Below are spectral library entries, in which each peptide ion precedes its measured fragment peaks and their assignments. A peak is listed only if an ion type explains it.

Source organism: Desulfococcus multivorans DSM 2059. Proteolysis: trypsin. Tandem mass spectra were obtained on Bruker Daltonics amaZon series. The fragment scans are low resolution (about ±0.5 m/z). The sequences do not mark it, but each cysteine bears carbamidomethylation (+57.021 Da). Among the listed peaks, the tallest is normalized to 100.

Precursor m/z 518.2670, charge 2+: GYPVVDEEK
136.01 2 Y immonium
192.92 11 a_2
220.90 8 b_2
276.03 1 y_2
318.05 1 b_3
408.40 100 y_7 2+
417.12 1 b_4
619.26 4 y_5
620.23 1 y_5 iso1
815.40 37 y_7
Confidence in the match: very high, 99%